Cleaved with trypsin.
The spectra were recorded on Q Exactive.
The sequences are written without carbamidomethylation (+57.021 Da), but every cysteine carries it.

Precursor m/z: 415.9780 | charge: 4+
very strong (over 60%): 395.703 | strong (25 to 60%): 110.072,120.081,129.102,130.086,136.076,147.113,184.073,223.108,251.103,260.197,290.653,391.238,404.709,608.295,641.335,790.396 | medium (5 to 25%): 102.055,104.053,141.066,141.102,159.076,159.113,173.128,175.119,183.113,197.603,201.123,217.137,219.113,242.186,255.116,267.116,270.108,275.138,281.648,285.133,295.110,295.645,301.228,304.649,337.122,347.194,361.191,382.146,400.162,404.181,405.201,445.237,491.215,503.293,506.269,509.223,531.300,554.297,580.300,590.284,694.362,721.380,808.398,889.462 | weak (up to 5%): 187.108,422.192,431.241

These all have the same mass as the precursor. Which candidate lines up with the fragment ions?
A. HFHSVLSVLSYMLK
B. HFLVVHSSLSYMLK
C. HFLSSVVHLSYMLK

Chosen: A (HFHSVLSVLSYMLK). Match counts for b and y ions: 15 for A, 6 for B and 6 for C.

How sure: 0.99
Interpreted peaks: 147.113 [y1], 260.197 [y2], 391.238 [y3], 554.297 [y4], 641.335 [y5], 285.133 [b2], 422.192 [b3], 509.223 [b4], 255.116 [b4++], 608.295 [b5], 304.649 [b5++], 721.380 [b6], 361.191 [b6++], 808.398 [b7], 404.709 [b7++], 129.102 [y1-H2O], 130.086 [y1-NH3], 242.186 [y2-H2O], 404.181 [b3-H2O], 491.215 [b4-H2O], 590.284 [b5-H2O], 295.645 [b5-H2O++], 790.396 [b7-H2O], 395.703 [b7-H2O++], 889.462 [b8-H2O], 445.237 [b8-H2O++], 580.300 [a5], 159.113 [int SV-CO], 173.128 [int LS-CO], 183.113 [int LS-H2O], 187.108 [int SV], 201.123 [int LS], 223.108 [int SY-CO], 251.103 [int SY], 267.116 [int YM-CO], 295.110 [int YM], 104.053 [imm M], 110.072 [imm H], 120.081 [imm F], 136.076 [imm Y]